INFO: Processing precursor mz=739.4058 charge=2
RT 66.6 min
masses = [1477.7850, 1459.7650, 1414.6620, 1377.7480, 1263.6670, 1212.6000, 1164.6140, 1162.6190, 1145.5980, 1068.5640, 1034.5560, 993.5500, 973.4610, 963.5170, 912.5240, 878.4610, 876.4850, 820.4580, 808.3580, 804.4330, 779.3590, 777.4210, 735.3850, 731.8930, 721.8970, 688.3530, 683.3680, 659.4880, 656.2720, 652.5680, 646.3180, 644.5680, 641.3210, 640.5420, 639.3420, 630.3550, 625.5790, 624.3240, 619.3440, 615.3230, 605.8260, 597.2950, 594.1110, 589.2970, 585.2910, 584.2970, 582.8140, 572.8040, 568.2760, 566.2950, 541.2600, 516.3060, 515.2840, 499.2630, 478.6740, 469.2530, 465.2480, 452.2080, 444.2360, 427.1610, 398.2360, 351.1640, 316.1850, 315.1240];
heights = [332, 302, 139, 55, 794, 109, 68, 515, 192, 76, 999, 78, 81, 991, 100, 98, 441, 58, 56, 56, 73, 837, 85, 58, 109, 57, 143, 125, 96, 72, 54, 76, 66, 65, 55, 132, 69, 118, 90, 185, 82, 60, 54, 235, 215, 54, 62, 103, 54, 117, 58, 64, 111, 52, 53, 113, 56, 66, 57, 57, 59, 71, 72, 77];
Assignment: TLTQASVFNEIVR
Conf.: 0.99
Chemical formula: C65H108N18O21
Theoretical neutral mass: 1476.7936 Da
Precursor error: +2.3 ppm
Intensity explained: 60%
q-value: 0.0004
Explained peaks: 316.1850 [b3]; 444.2360 [b4]; 515.2840 [b5]; 516.3060 [y4]; 572.8040 [y10-H2O(2+)]; 584.2970 [b6-H2O]; 585.2910 [b6-NH3]; 630.3550 [y5]; 683.3680 [b7-H2O]; 777.4210 [y6]; 876.4850 [y7]; 963.5170 [y8]; 1034.5560 [y9]; 1145.5980 [y10-NH3]; 1162.6190 [y10]; 1263.6670 [y11]; 1477.7850 [precursor]

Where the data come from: Digestion protease: trypsin. Data acquired on timsTOF Pro.